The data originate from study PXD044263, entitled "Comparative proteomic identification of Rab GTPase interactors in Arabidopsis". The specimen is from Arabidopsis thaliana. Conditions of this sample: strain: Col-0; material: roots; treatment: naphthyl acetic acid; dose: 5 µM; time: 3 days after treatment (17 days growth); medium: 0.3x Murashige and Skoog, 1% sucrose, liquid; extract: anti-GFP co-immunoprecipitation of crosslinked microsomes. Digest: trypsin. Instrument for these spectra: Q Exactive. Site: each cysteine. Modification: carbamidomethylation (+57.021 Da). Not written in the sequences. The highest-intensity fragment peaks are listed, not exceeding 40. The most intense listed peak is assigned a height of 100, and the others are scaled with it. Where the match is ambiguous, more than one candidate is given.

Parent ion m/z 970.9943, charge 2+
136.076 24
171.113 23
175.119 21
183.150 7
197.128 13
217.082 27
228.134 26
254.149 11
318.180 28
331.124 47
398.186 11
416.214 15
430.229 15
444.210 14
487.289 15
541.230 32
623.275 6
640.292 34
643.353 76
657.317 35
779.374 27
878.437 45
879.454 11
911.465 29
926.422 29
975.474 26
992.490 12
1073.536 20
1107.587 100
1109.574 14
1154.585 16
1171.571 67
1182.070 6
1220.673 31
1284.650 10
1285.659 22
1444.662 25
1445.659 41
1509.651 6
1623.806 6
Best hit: TDNLNVLPVGYGFSAVM(+15.99)K
Match probability: 90%
Mass error: +1.4 ppm | Share of listed intensity explained: 36% | Cleavages seen: 6 of 17 | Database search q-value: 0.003 | Protein's organism: Arabidopsis thaliana | Observed mass: 1939.974 Da | Residues whose order the peaks leave open: T1-D2, N5-V6, P8-V9, G10-K18
Peaks accounted for:
136.076 24 imm(Y)
171.113 23 n/a
175.119 21 n/a
183.150 7 n/a
197.128 13 n/a
217.082 27 b2
228.134 26 n/a
254.149 11 int PVG
318.180 28 n/a
331.124 47 b3
398.186 11 n/a
416.214 15 a4
430.229 15 n/a
444.210 14 b4
487.289 15 n/a
541.230 32 b5-17
623.275 6 n/a
640.292 34 b6-17
643.353 76 n/a
657.317 35 b6
779.374 27 n/a
878.437 45 n/a
879.454 11 n/a
911.465 29 y17-18^2
926.422 29 n/a
975.474 26 y9
992.490 12 n/a
1073.536 20 n/a
1107.587 100 n/a
1109.574 14 n/a
1154.585 16 n/a
1171.571 67 y11
1182.070 6 n/a
1220.673 31 n/a
1284.650 10 y12
1285.659 22 n/a
1444.662 25 n/a
1445.659 41 n/a
1509.651 6 n/a
1623.806 6 n/a